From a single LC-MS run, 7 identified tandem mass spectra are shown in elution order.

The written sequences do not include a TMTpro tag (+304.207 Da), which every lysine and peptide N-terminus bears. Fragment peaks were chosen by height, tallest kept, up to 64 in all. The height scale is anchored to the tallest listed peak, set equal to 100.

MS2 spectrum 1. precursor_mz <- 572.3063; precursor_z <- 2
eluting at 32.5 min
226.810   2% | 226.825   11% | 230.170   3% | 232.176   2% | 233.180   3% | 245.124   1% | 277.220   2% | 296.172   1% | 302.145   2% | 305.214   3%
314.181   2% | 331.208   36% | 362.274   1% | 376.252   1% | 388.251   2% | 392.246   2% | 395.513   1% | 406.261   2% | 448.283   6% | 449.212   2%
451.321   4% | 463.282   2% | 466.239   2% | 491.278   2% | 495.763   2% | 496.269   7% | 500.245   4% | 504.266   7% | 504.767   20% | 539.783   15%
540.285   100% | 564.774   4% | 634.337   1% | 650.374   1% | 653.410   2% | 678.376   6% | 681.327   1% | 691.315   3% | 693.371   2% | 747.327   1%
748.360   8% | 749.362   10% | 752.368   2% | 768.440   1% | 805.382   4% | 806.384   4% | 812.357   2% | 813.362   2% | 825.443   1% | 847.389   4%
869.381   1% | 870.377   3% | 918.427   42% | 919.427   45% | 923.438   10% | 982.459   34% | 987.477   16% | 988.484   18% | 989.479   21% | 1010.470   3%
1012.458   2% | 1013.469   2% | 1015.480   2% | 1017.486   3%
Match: SASQFGSR
Match confidence: strong, 90%
Fragment assignments:
y2-NH3+: 245.124
y3-NH3+: 302.145
tag ion: 305.214
b1+: 392.246
y4-NH3+: 449.212
b2+: 463.282
y4+: 466.239
a4+: 650.374
b4+: 678.376
y6+: 681.327
y7+: 752.368
b5+: 825.443

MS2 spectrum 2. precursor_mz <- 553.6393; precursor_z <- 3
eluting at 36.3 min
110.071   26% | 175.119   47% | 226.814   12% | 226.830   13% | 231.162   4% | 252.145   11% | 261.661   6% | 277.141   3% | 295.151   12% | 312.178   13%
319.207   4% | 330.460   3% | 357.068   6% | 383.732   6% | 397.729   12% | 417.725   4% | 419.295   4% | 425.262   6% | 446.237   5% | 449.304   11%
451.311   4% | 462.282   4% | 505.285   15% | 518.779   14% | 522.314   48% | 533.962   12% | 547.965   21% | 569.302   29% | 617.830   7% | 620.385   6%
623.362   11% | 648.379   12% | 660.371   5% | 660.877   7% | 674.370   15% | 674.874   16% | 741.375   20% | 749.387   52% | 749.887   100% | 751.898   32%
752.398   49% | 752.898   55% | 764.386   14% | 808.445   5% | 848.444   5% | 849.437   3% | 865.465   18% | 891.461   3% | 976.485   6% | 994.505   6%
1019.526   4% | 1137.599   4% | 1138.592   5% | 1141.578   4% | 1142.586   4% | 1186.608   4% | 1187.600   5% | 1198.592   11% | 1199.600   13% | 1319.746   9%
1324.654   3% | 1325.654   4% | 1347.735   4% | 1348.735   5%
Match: RGFEGGQTPLHR
Match confidence: very strong, 99%
Fragment assignments:
Imm-H: 110.071
y1+: 175.119
b1++: 231.162
y4++: 261.661
y2-NH3+: 295.151
y2+: 312.178
b4++: 397.729
b5-NH3++: 417.725
y3+: 425.262
b6-NH3++: 446.237
y4-NH3+: 505.285
b7++: 518.779
y4+: 522.314
p-NH3+++: 547.965
b8++: 569.302
b9++: 617.830
y5+: 623.362
b3-NH3+: 648.379
b10++: 674.370
b10++ M+1: 674.874
y7+: 808.445
y8-NH3+: 848.444
y8+: 865.465
b6-NH3+: 891.461
y9+: 994.505
b7-NH3+: 1019.526
b8+: 1137.599
y10+: 1141.578
y10+ M+1: 1142.586
y11+: 1198.592
y11+ M+1: 1199.600
a10+: 1319.746
b10+: 1347.735
b10+ M+1: 1348.735

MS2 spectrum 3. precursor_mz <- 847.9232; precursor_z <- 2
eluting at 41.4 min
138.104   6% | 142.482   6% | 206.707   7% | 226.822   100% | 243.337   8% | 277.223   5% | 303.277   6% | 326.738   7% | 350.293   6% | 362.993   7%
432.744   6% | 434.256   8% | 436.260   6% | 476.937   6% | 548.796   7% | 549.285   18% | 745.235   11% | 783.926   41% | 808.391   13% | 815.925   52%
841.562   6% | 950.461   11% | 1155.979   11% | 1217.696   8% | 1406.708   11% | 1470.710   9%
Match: EDMQAAM[Oxidation]M[Oxidation]K
Match confidence: strong, 90%
Fragment assignments:
b1+: 434.256
b2+: 549.285
b4+: 808.391
p-CH4SO++: 815.925
b6+: 950.461

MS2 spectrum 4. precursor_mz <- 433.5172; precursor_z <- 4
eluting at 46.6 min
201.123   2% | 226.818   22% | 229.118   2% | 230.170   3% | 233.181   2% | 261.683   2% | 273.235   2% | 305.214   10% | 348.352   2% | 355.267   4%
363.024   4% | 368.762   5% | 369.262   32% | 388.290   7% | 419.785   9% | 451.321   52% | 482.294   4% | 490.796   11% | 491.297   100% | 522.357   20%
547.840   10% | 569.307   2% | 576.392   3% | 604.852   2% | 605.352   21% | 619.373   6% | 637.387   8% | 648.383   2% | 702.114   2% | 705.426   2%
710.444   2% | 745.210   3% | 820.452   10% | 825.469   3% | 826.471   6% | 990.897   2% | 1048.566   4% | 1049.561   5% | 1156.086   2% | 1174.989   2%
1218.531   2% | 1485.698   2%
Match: KEDLDAK
Match confidence: very strong, 98%
Fragment assignments:
internal-DL-CO: 201.123
internal-DL: 229.118
y2++: 261.683
tag ion: 305.214
b1++: 369.262
y1+: 451.321
b3-H2O++: 482.294
b3++: 491.297
y2+: 522.357
b4++: 547.840
b5++: 605.352
y3-H2O+: 619.373
y3+: 637.387

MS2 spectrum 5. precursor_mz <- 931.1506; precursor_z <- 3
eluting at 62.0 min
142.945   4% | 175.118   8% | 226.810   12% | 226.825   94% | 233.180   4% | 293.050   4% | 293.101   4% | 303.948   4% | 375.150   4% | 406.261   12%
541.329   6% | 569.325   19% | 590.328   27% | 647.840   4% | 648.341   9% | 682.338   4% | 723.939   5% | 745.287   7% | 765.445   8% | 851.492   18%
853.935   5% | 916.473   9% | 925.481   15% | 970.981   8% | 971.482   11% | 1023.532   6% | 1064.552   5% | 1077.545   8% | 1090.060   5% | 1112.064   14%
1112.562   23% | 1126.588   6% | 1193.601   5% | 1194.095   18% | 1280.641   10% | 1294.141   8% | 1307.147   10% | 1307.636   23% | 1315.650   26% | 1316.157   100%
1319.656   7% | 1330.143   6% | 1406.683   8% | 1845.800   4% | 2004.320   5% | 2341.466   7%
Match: TYPVTSNTTVEDRGDVLVYTTR
Match confidence: strong, 90%
Fragment assignments:
y1+: 175.118
b1+: 406.261
a2+: 541.329
b2+: 569.325
y10++: 590.328
y11++: 647.840
b4+: 765.445
y7+: 851.492
y15-H2O++: 853.935
p-NH3+++: 925.481
b15++: 970.981
b15++ M+1: 971.482
y20++: 1112.064
y20++ M+1: 1112.562
b18++: 1126.588
y21++: 1193.601
y12-NH3+: 1406.683

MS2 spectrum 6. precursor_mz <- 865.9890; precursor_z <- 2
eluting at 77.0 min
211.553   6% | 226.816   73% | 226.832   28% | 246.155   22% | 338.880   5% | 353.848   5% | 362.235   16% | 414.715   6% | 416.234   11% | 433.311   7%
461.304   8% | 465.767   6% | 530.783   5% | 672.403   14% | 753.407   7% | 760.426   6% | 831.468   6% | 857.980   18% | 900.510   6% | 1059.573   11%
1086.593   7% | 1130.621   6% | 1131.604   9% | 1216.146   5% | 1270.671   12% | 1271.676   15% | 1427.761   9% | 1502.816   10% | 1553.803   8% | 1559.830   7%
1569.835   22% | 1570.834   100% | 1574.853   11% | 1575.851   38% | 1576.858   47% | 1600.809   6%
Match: GVGQNAVEAIIEAR
Match confidence: very strong, 99%
Fragment assignments:
y2+: 246.155
b1+: 362.235
a2+: 433.311
b2+: 461.304
y6+: 672.403
b5+: 760.426
b6+: 831.468
y8+: 900.510
b8+: 1059.573
b9+: 1130.621
y12+: 1270.671
y12+ M+1: 1271.676

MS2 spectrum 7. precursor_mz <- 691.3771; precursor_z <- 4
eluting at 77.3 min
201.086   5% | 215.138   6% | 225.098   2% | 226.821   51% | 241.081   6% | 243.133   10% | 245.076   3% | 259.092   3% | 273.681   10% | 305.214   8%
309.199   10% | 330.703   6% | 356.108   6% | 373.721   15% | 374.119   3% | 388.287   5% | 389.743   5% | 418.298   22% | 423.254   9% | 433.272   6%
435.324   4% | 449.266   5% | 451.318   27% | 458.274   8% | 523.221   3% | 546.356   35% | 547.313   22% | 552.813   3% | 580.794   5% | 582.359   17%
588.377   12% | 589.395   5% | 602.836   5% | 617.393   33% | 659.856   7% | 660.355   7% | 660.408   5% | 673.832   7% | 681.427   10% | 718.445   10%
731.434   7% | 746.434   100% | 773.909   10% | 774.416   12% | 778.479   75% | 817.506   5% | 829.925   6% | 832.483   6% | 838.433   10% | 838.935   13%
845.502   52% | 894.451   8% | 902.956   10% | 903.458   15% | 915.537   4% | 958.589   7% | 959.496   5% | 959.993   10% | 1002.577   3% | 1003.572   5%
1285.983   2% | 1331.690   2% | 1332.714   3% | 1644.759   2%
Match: LQAEVLEEDLNTTSHPVMK
Match confidence: very strong, 99%
Fragment assignments:
internal-AE: 201.086
internal-LE-CO: 215.138
internal-SH: 225.098
internal-EE-H2O: 241.081
internal-LE: 243.133
internal-ED: 245.076
internal-EE: 259.092
tag ion: 305.214
internal-EED-H2O: 356.108
internal-EED: 374.119
y4++: 389.743
b1+: 418.298
y1+: 451.318
y5++: 458.274
b2+: 546.356
y2+: 582.359
a3+: 589.395
y8++: 602.836
b3+: 617.393
y9++: 659.856
y9++ M+1: 660.355
y3+: 681.427
a4+: 718.445
b4+: 746.434
y11++: 773.909
y11++ M+1: 774.416
y4+: 778.479
a5+: 817.506
y12-NH3++: 829.925
y12++: 838.433
y12++ M+1: 838.935
b5+: 845.502
y13++: 902.956
y13++ M+1: 903.458
y5+: 915.537
b6+: 958.589
y14++: 959.496
y14++ M+1: 959.993
y6+: 1002.577
b9+: 1331.690

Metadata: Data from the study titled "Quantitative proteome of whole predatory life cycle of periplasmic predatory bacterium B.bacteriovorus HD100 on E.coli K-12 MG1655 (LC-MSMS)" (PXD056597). The sample originates from Bdellovibrio bacteriovorus HD100. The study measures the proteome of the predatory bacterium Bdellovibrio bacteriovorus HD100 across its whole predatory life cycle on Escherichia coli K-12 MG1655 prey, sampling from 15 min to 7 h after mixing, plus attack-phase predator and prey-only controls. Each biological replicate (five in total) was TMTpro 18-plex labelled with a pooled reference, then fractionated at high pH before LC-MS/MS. Recorded for this sample: strain: HD100 and K-12 MG1655; material: cell pellet; genotype: wild type; medium: Ca/HEPES buffer. Cleaved with trypsin. Data were collected on Orbitrap Fusion Lumos.